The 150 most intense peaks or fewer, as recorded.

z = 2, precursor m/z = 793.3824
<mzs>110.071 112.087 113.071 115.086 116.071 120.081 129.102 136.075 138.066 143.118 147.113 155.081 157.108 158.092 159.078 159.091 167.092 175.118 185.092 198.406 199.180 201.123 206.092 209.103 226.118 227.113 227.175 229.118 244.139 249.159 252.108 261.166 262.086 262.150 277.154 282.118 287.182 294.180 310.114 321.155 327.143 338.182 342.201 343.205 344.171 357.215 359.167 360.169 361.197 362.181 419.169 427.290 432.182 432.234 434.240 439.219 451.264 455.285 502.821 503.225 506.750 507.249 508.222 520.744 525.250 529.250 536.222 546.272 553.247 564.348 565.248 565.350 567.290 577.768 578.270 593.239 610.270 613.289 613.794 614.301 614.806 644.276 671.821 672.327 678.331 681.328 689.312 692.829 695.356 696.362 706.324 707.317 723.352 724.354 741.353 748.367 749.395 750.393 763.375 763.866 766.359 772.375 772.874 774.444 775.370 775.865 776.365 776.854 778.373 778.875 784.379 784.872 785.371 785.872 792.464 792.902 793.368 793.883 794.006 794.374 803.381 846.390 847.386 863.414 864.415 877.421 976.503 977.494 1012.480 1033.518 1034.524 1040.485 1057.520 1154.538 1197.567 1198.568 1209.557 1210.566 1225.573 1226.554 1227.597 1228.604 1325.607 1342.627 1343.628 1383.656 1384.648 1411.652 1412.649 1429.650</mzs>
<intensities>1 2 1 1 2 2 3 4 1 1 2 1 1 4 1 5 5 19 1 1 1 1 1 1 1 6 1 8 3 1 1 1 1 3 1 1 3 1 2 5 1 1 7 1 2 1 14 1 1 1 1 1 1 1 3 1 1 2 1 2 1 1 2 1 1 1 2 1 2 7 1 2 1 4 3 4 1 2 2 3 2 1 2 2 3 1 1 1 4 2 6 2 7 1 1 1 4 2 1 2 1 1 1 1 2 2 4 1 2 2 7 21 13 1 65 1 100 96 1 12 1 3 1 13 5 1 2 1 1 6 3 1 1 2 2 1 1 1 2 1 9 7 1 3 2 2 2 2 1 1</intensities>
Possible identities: {"SRDH[Carbamidomethyl]GLPGYNAWR": "90%"}
Chemical formula: C69H100N24O20 | Cleavages seen: 11 of 12 | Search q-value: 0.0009 | Precursor neutral mass: 1584.750 Da | Order not shown by the fragments: S1-R2
Peaks accounted for: y1 = 175.118, y2 = 361.197, y3 = 432.234, y4 = 546.272, y6 = 766.359, y7 = 863.414, y8 = 976.503, y9 = 1033.518, y10 = 1227.597, y10 2+ = 614.301, y11 = 1342.627, y11 2+ = 671.821, b2 = 244.139, b3 = 359.167, b4 = 553.247, b5 = 610.270, b6 = 723.352, b6 2+ = 362.181, b8 = 877.421, b8 2+ = 439.219, b9 = 1040.485, b9 2+ = 520.744, b10 = 1154.538, b10 2+ = 577.768, b11 = 1225.573, b11 2+ = 613.289, b12 = 1411.652, b12 2+ = 706.324, y1-H2O = 157.108, y1-NH3 = 158.092, y2-NH3 = 344.171, y4-NH3 = 529.250, y7-NH3 = 846.390, y10-NH3 = 1210.566, y11-NH3 = 1325.607, y12-NH3 2+ = 741.353, b2-NH3 = 227.113, b4-NH3 = 536.222, b5-NH3 = 593.239, b7-NH3 = 803.381, a4 = 525.250, a6 = 695.356, a11 = 1197.567, a12 = 1383.656, precursor-H2O 2+ = 784.379, precursor-NH3 2+ = 784.872, int. PG = 155.081, int. H[Carbamidomethyl]G = 252.108, int. DH[Carbamidomethyl]-CO = 282.118, int. DH[Carbamidomethyl] = 310.114, int. PGYNA = 503.225, immonium H = 110.071, immonium R-NH3 = 112.087, immonium Y = 136.075, immonium W = 159.091, b3 M+1 = 360.169, b10 2+ M+1 = 578.270, b11 2+ M+1 = 613.794, y10 2+ M+1 = 614.806, y11 2+ M+1 = 672.327, a6 M+1 = 696.362, b6 M+1 = 724.354, precursor-NH3 2+ M+1 = 785.371, precursor-NH3 2+ M+2 = 785.872, y7 M+1 = 864.415, y9 M+1 = 1034.524, a11 M+1 = 1198.568, y10 M+1 = 1228.604, y11 M+1 = 1343.628, a12 M+1 = 1384.648, b12 M+1 = 1412.649

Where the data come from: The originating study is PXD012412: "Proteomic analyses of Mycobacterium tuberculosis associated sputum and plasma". Species listed for the study: Mycobacterium tuberculosis and Homo sapiens. Recorded for this sample: extract: FASP tryptic digest. Enzyme: trypsin. Instrument: Q Exactive; fragmentation: HCD.